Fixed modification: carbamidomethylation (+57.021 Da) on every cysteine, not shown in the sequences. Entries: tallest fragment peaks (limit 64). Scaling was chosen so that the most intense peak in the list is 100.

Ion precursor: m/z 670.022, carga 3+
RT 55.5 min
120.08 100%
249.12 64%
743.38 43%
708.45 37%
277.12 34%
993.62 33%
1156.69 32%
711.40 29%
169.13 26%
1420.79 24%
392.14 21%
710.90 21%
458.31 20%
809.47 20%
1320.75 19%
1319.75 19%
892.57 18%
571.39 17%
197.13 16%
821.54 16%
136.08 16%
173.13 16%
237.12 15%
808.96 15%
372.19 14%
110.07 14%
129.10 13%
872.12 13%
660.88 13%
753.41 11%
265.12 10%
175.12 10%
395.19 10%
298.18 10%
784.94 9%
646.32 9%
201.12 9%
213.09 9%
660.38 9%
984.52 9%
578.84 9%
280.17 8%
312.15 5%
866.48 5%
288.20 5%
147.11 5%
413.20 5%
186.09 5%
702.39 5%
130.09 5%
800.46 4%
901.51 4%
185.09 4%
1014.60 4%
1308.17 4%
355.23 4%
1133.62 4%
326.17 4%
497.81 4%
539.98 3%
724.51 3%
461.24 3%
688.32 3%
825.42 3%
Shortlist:
1. FEDPVTYYTALHIAVLR (almost certain)
Matched intensity: 78%
Cleavages seen: 13 of 16
Protein: Ankyrin repeat and SOCS box protein 6 (ASB6, Q9NWX5)
Residues: 97-113
Observed mass: 2007.044 Da
Identified fragments: 110.07 -> imm H | 120.08 -> imm F | 136.08 -> imm Y | 169.13 -> internal-PV-CO | 173.13 -> internal-VT-CO | 175.12 -> y1 | 185.09 -> internal-DP-CO | 197.13 -> internal-PV | 201.12 -> internal-VT | 213.09 -> internal-DP | 237.12 -> internal-TY-CO | 249.12 -> a2 | 265.12 -> internal-TY | 277.12 -> b2 | 280.17 -> internal-PVT-H2O | 288.20 -> y2 | 298.18 -> internal-PVT | 312.15 -> internal-DPV | 392.14 -> b3 | 413.20 -> internal-DPVT | 458.31 -> y4 | 461.24 -> internal-PVTY | 571.39 -> y5 | 578.84 -> y10++ | 660.38 -> y11++ | 660.88 -> y11++ isotope | 702.39 -> y12-NH3++ | 708.45 -> y6 | 710.90 -> y12++ | 711.40 -> y12++ isotope | 800.46 -> y14-NH3++ | 808.96 -> y14++ | 821.54 -> y7 | 866.48 -> y15++ | 892.57 -> y8 | 993.62 -> y9 | 1156.69 -> y10 | 1319.75 -> y11 | 1320.75 -> y11 isotope | 1420.79 -> y12

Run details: Organism: Homo sapiens. Fragment ions were generated by HCD.